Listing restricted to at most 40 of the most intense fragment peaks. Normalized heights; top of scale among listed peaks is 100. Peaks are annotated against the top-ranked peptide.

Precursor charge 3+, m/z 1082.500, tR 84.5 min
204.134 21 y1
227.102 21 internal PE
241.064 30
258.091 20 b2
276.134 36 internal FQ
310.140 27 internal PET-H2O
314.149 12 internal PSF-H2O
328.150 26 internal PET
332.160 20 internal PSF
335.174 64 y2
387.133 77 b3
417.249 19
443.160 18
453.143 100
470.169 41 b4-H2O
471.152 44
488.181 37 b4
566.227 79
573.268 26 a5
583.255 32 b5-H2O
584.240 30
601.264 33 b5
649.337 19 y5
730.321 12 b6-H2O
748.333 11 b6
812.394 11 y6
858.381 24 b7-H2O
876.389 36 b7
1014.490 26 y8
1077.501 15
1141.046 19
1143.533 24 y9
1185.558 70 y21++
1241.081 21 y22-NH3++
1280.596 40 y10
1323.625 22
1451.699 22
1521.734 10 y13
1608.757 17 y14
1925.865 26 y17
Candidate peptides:
1. C[Carbamidomethyl]PETLFQPSFIGMESAGIHETTYNSIMK[Carbamidomethyl]: 0.55
2. C[Carbamidomethyl]PETLFQPSFIGMESAGIHETTYNSIM[Carbamidomethyl]K: 0.20
3. something else: 0.25
Measured neutral mass: 3244.478 Da

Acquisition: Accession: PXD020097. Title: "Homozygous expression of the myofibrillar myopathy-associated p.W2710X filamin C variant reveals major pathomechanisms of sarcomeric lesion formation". Taxon: Mus musculus. Sample details: material: soleus muscle fiber sarcoplasm, laser-microdissected; extract: tryptic digest. Proteolytic enzyme: trypsin. Acquisition was done on Q Exactive.